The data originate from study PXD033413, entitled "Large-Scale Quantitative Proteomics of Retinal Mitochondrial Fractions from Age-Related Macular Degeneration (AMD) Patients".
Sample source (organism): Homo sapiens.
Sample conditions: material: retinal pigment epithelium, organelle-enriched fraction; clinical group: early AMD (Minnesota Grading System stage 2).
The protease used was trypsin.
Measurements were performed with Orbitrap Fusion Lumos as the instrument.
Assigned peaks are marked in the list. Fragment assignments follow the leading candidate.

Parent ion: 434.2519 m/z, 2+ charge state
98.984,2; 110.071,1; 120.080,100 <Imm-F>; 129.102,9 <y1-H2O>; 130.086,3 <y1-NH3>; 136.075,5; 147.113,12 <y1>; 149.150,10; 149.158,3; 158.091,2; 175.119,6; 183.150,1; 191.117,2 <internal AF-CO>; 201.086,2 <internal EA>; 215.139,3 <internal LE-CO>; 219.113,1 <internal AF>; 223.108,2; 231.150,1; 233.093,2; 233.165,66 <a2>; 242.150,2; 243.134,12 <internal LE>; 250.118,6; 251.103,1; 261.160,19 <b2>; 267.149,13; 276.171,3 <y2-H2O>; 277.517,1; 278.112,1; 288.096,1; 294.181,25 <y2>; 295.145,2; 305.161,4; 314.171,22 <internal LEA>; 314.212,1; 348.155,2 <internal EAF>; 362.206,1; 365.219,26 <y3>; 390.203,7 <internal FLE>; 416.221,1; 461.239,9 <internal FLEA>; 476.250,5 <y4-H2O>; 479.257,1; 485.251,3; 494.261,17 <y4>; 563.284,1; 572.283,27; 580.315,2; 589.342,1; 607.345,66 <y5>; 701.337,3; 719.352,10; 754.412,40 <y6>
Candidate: LFLEAFK
Conf.: 0.99
PTMs: none
Chemical formula: C44H66N8O10
Monoisotopic mass: 866.4902 Da
Mass error: -1.1 ppm
Bond coverage: 6 of 6
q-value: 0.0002
Protein match: IgG receptor FcRn large subunit p51 (FCGRT, P55899)
Protein positions: 97-103
Taxon: Homo sapiens
Residues whose order the peaks leave open: none